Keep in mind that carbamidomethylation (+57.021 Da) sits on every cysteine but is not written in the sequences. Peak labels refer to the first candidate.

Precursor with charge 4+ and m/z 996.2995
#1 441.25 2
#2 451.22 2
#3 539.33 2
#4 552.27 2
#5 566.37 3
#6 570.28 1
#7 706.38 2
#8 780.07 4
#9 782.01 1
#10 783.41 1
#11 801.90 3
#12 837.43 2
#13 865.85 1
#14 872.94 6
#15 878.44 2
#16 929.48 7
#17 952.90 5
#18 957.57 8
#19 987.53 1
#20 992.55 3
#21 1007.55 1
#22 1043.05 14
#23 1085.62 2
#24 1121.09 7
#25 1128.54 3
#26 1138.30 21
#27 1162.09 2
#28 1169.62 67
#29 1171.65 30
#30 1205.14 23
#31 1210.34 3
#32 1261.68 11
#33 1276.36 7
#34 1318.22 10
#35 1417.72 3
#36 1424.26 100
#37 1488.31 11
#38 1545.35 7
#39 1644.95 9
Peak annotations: 552.27 = b6-H2O, 566.37 = PNILK internal, 570.28 = b6, 780.07 = y24 3+, 801.90 = y16 2+, 837.43 = y17 2+, 872.94 = y18 2+, 929.48 = y19 2+, 992.55 = y30 3+, 1007.55 = b10, 1043.05 = y21 2+, 1121.09 = y23 2+, 1138.30 = y34 3+, 1169.62 = y24 2+, 1205.14 = y25 2+, 1261.68 = y26 2+, 1318.22 = y27 2+, 1424.26 = y29 2+, 1488.31 = y30 2+, 1644.95 = b16
Peptide call: GPNSITPNILKPDLIAPGVNILAAWTGAAGPTGLASDSRR
How sure: strong, 90%
Monoisotopic mass: 3981.1436 Da
Precursor error: +6.3 ppm
Share of listed intensity explained: 79%
Bonds covered: 13 of 39
Neutral mass: 3981.169 Da
Residues the ladder does not order: G1-T6, P7-L10, P12-D13, G18-V19, N20-I21, W25-R40

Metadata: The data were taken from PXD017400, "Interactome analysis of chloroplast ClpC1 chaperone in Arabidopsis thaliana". The sample was obtained from Arabidopsis thaliana. Recorded for this sample: material: rosette leaf, StrepTactin affinity eluate. Enzyme used for proteolysis: trypsin. Acquired on Q Exactive.